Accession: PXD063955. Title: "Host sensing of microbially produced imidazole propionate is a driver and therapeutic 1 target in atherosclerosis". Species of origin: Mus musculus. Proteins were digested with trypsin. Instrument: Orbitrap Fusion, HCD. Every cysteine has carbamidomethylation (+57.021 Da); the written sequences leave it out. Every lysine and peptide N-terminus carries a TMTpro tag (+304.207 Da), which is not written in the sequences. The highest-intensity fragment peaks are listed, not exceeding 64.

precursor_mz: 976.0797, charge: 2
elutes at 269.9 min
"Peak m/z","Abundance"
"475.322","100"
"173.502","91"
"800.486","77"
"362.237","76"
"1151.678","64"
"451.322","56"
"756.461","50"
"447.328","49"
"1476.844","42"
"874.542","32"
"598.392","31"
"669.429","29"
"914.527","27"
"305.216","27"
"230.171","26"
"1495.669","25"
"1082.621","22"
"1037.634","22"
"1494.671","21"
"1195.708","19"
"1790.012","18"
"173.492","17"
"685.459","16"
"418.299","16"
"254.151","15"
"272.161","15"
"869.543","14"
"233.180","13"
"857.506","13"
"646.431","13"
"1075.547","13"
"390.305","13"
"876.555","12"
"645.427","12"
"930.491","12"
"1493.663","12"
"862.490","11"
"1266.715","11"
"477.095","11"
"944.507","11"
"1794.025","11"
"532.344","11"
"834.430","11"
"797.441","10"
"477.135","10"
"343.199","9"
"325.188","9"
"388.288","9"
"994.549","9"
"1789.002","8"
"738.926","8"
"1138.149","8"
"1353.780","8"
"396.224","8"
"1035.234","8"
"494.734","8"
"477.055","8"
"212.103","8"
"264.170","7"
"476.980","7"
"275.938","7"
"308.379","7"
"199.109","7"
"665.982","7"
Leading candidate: GLPLDGGPALSAFK (firm, 99%)
Modified residues: only the fixed ones | Elemental formula: C78[13C]14H149N17[15N]4O24 | Monoisotopic mass: 1950.1435 Da | Share of listed intensity explained: 60% | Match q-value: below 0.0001 | Source protein: E3 ubiquitin-protein ligase RNF213 (Rnf213, E9Q555) | Location: 203-216 | Observed mass: 1950.145 Da | Stretches of unproven order: P3-L4, P8-A9
Fragment matches:
b2 475.322
b5 800.486
b1 362.237
y9 1151.678
y1 451.322
y4 756.461
a2 447.328
y12 1476.844
y2 598.392
y3 669.429
b7 914.527
whole tag 305.216
b9 1082.621
y7 1037.634
b10 1195.708
b4 685.459
ALS-H2O internal 254.151
ALS internal 272.161
y5 869.543
b6 857.506
y10 1266.715
ALSA internal 343.199
y12^2+ 738.926
b12 1353.780
GGP internal 212.103